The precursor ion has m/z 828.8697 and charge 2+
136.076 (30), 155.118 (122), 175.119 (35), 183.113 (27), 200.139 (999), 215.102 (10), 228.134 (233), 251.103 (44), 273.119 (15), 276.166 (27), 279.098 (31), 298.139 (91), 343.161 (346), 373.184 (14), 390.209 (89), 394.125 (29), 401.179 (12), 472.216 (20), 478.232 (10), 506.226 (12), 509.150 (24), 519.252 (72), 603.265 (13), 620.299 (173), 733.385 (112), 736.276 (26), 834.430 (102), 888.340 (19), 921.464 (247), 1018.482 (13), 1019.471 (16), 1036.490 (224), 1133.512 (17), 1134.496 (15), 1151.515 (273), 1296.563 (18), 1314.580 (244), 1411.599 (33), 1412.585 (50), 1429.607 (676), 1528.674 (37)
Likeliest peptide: (+57.02)-AVDYDDSTLTENTR (confidence 75%); none of these (confidence 25%)
Interpreted peaks: 136.08 immonium Y | 175.12 y1 | 200.14 a2 | 215.10 int(VD) | 228.13 b2 | 251.10 int(DY-CO) | 276.17 y2 | 279.10 int(DY) | 343.16 b3 | 373.18 y3-NH3 | 390.21 y3 | 394.13 int(DYD) | 478.23 a4 | 506.23 b4 | 509.15 int(DYDD) | 519.25 y4 | 620.30 y5 | 733.39 y6 | 736.28 b6 | 834.43 y7 | 921.46 y8 | 1018.48 y9-H2O | 1019.47 y9-NH3 | 1036.49 y9 | 1133.51 y10-H2O | 1134.50 y10-NH3 | 1151.52 y10 | 1296.56 y11-H2O | 1314.58 y11 | 1411.60 y12-H2O | 1412.59 y12-NH3 | 1429.61 y12 | 1528.67 y13

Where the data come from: Sampled organism(s): Verticillium dahliae JR2. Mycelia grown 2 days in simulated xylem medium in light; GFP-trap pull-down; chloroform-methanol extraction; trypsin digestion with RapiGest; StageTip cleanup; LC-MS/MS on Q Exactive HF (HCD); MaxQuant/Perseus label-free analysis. The sample: strain: JR2; material: mycelium; medium: simulated xylem medium; time: 2 days; extract: GFP pull-down eluate. Digestion of the proteins employed trypsin. Note that the instrument was Q Exactive HF. Charge deconvolution was applied to those fragments whose charge was readable.